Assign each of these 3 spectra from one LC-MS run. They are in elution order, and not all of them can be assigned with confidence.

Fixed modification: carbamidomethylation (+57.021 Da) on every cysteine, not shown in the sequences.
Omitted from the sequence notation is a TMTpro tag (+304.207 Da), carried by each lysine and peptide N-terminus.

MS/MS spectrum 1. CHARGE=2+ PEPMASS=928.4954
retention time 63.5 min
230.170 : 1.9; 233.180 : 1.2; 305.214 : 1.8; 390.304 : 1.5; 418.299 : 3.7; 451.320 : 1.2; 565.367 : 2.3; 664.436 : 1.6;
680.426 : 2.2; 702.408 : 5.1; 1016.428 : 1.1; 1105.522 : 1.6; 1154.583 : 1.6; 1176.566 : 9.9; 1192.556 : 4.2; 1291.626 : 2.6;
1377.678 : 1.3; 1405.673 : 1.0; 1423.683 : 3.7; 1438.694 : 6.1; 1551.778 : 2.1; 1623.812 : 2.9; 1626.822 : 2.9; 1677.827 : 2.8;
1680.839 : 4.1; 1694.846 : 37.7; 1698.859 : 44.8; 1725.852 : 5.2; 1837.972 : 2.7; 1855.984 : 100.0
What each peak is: {"305.214": "tag ion", "390.304": "a1", "418.299": "b1", "451.320": "y1", "565.367": "b2", "664.436": "b3", "680.426": "y4", "1105.522": "y8", "1176.566": "b8", "1192.556": "y9", "1291.626": "y10", "1377.678": "a11", "1405.673": "b11", "1438.694": "y11", "1855.984": "prec"}
Candidate peptides:
1. LFVSGACDASAK, carrying a sodium ion in place of a proton (+21.982 Da) at an undetermined site | 40%

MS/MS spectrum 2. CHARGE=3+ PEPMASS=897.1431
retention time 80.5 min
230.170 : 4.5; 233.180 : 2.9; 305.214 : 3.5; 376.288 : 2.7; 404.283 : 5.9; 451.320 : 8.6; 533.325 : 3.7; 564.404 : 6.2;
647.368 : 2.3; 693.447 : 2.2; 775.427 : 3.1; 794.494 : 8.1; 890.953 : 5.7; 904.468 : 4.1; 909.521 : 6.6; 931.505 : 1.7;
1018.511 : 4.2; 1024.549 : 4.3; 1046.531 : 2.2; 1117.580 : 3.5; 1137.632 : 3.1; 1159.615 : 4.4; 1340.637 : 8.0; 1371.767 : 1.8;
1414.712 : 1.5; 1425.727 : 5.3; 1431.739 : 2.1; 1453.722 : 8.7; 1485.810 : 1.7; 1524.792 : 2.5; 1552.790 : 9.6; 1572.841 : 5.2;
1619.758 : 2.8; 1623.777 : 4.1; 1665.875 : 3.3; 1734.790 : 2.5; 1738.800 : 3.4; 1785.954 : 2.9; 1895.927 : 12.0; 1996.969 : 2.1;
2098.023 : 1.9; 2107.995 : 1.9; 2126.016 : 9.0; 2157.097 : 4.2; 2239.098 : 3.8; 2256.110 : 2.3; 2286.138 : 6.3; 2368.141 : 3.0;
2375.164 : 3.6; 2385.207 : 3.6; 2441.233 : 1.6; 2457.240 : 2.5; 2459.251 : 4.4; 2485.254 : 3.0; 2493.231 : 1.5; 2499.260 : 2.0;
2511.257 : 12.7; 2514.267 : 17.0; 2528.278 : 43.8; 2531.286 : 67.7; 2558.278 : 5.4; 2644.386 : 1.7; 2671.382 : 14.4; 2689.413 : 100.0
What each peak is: no assignments
Candidate peptides: no reliable match

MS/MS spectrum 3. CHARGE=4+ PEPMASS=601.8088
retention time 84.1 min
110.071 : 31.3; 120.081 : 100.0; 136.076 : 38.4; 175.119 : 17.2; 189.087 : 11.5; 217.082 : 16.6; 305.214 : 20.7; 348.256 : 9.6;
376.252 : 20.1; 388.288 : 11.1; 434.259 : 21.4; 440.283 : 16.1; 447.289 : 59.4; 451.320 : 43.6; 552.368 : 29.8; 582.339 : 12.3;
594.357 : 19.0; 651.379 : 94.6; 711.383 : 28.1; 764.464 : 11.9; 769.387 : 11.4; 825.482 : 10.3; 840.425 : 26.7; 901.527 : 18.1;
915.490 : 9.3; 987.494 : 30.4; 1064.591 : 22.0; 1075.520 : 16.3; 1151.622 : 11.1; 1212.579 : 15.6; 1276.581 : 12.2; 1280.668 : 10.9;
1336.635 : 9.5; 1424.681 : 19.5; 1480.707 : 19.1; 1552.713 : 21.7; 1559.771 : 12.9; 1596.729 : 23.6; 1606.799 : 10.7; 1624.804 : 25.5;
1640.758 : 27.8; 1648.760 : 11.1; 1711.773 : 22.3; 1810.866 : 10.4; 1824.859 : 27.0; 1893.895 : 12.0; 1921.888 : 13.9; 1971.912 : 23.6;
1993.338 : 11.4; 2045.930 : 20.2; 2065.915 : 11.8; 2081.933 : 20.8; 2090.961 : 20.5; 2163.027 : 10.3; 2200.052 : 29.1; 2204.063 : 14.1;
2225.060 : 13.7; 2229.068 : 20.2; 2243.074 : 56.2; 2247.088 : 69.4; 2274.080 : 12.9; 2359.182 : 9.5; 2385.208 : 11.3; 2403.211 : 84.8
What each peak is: {"120.081": "immonium F", "305.214": "tag ion", "348.256": "a1", "376.252": "b1", "447.289": "b2", "451.320": "y1", "552.368": "y2", "594.357": "b3", "651.379": "b4", "764.464": "b5", "825.482": "y4", "1640.758": "y12", "1810.866": "y14"}
Candidate peptides:
1. AAFGLSEAGFNTACLTK with a calcium ion in place of two protons (+37.947 Da); the site is not settled | 90%

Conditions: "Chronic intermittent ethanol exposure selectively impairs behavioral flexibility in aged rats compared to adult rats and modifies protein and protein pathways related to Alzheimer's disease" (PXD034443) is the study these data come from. Sample species: Rattus norvegicus. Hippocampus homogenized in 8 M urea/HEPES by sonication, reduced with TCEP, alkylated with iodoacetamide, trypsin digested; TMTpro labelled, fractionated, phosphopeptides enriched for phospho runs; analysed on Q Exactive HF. Conditions of this sample: material: hippocampus; time: aged (70 weeks old at start); tmt mix: ethanol gavage and water gavage rats; fraction: 13. Peptides were generated by digestion with trypsin. Instrument for these spectra: Q Exactive HF.